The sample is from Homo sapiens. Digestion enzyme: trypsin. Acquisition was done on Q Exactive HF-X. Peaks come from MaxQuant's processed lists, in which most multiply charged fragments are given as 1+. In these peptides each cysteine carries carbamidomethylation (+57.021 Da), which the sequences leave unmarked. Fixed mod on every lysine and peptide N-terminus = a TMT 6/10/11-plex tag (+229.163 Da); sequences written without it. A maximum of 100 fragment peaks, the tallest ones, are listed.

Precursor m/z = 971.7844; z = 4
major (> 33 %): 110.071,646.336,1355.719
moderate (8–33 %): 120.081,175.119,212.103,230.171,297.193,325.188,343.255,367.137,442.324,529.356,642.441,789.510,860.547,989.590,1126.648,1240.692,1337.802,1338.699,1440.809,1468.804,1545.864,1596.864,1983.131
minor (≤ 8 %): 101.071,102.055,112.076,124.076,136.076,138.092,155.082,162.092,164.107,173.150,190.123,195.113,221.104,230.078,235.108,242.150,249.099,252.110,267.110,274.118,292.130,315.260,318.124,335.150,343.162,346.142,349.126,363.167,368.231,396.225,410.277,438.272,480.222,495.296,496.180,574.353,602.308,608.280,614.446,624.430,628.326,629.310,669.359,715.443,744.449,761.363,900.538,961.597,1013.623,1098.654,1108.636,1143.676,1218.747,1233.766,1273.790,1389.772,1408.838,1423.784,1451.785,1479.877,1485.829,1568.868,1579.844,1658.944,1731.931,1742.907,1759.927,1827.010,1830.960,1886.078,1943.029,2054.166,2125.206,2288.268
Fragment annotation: 646.34 [y5]; 1355.72 [b10]; 110.07 [imm(H)]; 1983.13 [y17]; 1596.86 [b12]; 989.59 [b7]; 230.17 [tag ion]; 1468.80 [b11]; 1126.65 [b8]; 789.51 [b5]; 1240.69 [b9]; 860.55 [b6]; 642.44 [b4]; 325.19 [internal PGGL]; 343.26 [b1]; 1545.86 [y12]; 367.14 [internal HND]; 175.12 [y1]; 212.10 [internal PGG]; 442.32 [b2]; 529.36 [b3]; 1338.70 [b10-NH3]; 1440.81 [a11]; 120.08 [imm(F)]; 1579.84 [b12-NH3]; 1389.77 [y10]; 315.26 [a1]; 2054.17 [y18]; 1759.93 [b13]; 136.08 [imm(Y)]; 252.11 [internal HN]; 1098.65 [a8]; 1568.87 [a12]; 2125.21 [y19]; 438.27 [internal PGGLI]; 318.12 [y2-NH3]; 1658.94 [y13]; 1830.96 [b14]; 629.31 [y5-NH3]; 624.43 [b4-H2O]; 495.30 [internal PGGLIG]; 343.16 [internal NDL]; 1451.79 [b11-NH3]; 2288.27 [y20]; 230.08 [internal ND]; 267.11 [internal EH]; 961.60 [a7]; 335.15 [y2]; 363.17 [internal QYA]; 235.11 [internal YA]; 1742.91 [b13-NH3]; 242.15 [internal LQ]; 292.13 [internal QY]; 669.36 [b10-H2O 2+]; 155.08 [internal PG]; 1731.93 [a13]; 496.18 [internal EHND]; 614.45 [a4]; 249.10 [internal EH-H2O]; 761.36 [y6]; 480.22 [internal HNDL]; 102.06 [imm(E)]; 1108.64 [b8-H2O]; 1886.08 [y16]; 101.07 [imm(Q)]; 628.33 [y5-H2O]
Sequence: IVSLFAEHNDLQYAAPGGLIGVGTKIDPTLCR 0.99
Chemical formula: C169[13C]8H285N43[15N]2O50S | Calculated mass: 3883.1072 Da | Bond coverage: 23 of 31 | Precursor neutral mass: 3883.108 Da | Order not fixed by the main ion series: G17-L19, G21-V22, G23-I26, P28-L30